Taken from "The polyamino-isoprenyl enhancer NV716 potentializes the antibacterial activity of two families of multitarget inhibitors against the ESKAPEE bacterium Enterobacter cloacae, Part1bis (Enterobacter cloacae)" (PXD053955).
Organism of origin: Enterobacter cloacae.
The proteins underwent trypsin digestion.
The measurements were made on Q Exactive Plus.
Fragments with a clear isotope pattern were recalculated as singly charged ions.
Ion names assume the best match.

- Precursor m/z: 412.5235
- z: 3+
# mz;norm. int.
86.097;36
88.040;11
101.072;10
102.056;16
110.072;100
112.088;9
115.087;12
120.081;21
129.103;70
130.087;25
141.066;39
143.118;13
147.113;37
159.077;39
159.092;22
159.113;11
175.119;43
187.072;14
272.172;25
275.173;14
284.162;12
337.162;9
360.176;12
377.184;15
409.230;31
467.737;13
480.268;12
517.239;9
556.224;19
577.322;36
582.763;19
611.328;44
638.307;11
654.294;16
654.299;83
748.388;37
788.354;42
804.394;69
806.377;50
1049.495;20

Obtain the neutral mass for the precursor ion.
The calculation (m/z − 1.00728) × 3 returns 1234.549 Da.

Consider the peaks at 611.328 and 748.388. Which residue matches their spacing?
For a gap of 137.060, the match is histidine (H), with residue mass 137.059.

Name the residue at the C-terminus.
It is lysine (K).

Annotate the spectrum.
y1 +K (147.113), y2 +Q (275.173), y5 +HAQ (611.328), y6 +H (748.388), y7++ +W (467.737), y8 +D (1049.495), y9++ +D (582.763), b2 +AD (187.072), y1-H2O (129.103), y1-NH3 (130.087), a2 (159.077), HAQ internal (337.162), D immonium (88.040), Q immonium (101.072), H immonium (110.072), W immonium (159.092)

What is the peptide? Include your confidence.
ADDWHHAQQK
Match probability: 0.99

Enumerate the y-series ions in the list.
y1, y2, y5, y6, y7, y8 and y9.

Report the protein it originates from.
Lipopolysaccharide heptosyltransferase 3 (rfaQ, A0A7H8UAJ5), residues 176 to 185.

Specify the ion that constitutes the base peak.
The peak at m/z 110.072 is H immonium: the immonium ion of histidine.

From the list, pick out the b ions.
b2.